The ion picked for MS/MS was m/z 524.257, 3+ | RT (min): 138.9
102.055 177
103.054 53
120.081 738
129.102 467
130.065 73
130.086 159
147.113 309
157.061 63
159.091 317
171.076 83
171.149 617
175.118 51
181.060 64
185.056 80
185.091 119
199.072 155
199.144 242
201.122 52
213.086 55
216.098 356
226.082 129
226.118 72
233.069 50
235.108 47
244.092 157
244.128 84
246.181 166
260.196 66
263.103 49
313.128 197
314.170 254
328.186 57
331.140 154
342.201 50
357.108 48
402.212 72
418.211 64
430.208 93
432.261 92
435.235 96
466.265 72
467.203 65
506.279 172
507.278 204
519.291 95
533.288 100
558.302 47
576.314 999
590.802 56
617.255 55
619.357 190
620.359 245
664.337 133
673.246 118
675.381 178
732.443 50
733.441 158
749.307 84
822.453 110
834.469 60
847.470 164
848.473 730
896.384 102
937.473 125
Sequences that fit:
* NEFDKDFVGSWVK | 99%
Intensity explained: 55%; Measured neutral mass: 1569.749 Da; Peptide ends: one end was not made by the enzyme; Order not shown by the fragments: N1-E2
Marked peaks:
immonium E 102.055
immonium F 120.081
y1-H2O 129.102
y1-NH3 130.086
y1 147.113
immonium W 159.091
a2 216.098
b2-H2O 226.082
int FD-CO 235.108
b2 244.092
int DK 244.128
y2 246.181
int FD 263.103
int GSW-H2O 313.128
int GSW 331.140
int VGSW 430.208
y3 432.261
y4 519.291
y9²⁺ 533.288
y5-H2O 558.302
y5 576.314
y10²⁺ 590.802
b5-NH3 617.255
y11²⁺ 664.337
y6 675.381
b6 749.307
y7 822.453
b7 896.384
y8 937.473

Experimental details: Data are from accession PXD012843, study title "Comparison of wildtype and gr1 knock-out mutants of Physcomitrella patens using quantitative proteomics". Sample origin: Physcomitrium patens. Conditions of this sample: material: protonema; treatment: low light; mixed genotypes: wild type background (plastid roGFP2 sensor line) and gr1 knockout. The peptides result from digestion with trypsin. Run on Q Exactive, fragmented with HCD.